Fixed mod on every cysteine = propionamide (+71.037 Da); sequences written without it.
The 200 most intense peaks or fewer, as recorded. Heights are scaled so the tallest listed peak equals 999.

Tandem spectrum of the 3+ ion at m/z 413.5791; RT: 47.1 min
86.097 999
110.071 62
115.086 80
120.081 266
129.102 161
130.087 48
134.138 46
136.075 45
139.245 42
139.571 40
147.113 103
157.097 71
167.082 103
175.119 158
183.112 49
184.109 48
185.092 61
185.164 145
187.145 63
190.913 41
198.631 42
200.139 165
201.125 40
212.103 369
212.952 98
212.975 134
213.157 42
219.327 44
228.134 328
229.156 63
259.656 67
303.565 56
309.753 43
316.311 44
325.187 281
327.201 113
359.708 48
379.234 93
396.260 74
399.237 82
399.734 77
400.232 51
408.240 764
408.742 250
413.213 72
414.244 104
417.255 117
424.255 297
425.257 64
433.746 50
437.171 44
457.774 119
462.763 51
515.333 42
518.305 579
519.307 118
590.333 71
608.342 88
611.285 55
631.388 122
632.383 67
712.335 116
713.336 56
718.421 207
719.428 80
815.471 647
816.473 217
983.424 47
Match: TPKPPLSTGGKR [more likely than not]; alternatively TPKPPSLTGGKR [less likely]
The order of two neighbouring residues is in doubt.
Annotated peaks (top candidate):
- 86.097: imm L/I
- 175.119: y1+
- 183.112: LS-H2O internal
- 201.125: LS internal
- 259.656: y5++
- 327.201: b3+
- 359.708: y7++
- 396.260: a4+
- 399.237: y8-H2O++
- 408.240: y8++
- 408.742: y8++ isotope
- 417.255: y4+
- 424.255: b4+
- 425.257: b4+ isotope
- 518.305: y5+
- 519.307: y5+ isotope
- 718.421: y7+
- 719.428: y7+ isotope
- 815.471: y8+
- 816.473: y8+ isotope

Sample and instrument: The sample originates from Bos taurus. Experimental condition: strain: German Holstein; material: kidney cortex and medulla; medium: total mixed ration, 15% crude protein. The sample was digested using trypsin. The instrument in this experiment was Q Exactive HF.